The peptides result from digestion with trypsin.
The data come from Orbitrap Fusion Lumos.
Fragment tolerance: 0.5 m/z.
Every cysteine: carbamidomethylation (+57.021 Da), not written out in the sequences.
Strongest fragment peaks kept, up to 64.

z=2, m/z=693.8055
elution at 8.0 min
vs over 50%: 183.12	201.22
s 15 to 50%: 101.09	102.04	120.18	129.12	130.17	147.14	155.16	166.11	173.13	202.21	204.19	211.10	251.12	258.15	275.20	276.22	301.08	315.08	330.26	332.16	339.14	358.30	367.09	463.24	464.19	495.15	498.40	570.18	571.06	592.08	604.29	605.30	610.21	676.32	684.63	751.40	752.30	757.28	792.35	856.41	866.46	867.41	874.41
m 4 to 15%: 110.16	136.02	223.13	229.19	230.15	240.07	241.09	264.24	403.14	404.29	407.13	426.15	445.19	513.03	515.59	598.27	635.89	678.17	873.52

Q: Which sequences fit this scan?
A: EADNTVM(+15.99)FMQGK
Conf.: 0.99

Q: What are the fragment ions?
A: 147.14 is y1, 204.19 is y2, 332.16 is y3, 463.24 is y4, 610.21 is y5, 757.28 is y6, 856.41 is y7, 201.22 is b2, 129.12 is y1-H2O, 183.12 is b2-H2O, 173.13 is a2, 120.18 is immonium F